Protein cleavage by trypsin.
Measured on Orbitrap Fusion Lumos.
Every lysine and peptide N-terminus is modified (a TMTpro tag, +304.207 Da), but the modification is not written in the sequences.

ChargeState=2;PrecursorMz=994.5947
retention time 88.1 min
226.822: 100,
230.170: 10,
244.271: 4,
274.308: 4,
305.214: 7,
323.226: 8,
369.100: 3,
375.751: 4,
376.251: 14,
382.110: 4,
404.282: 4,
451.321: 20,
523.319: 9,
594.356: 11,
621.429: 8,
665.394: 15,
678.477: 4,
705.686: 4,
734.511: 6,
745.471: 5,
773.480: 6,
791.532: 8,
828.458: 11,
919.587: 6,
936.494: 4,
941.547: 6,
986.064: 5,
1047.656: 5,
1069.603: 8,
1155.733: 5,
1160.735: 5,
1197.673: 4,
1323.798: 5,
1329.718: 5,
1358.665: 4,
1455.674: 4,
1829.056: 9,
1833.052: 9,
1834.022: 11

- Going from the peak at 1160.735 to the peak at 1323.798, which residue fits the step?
  A gap of 163.063 fits tyrosine (Y), residue mass 163.063.

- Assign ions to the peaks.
  y1 +K at 451.321, y3 +GL at 621.429, y4 +L at 734.511, y5 +G at 791.532, y6 +Q at 919.587, y7 +Q at 1047.656, y8 +L at 1160.735, y9 +Y at 1323.798, b1 +A at 376.251, b2 +F at 523.319, b3 +A at 594.356, b4 +A at 665.394, b5 +Y at 828.458, b6 +L at 941.547, b7 +Q at 1069.603, b8 +Q at 1197.673, intact tag at 305.214

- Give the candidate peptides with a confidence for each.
  AFAAYLQQGLGLK 0.99

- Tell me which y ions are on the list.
  y1, y3, y4, y5, y6, y7, y8 and y9.

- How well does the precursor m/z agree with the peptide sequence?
  We calculate m/z 994.5949, so the error is -0.2 ppm.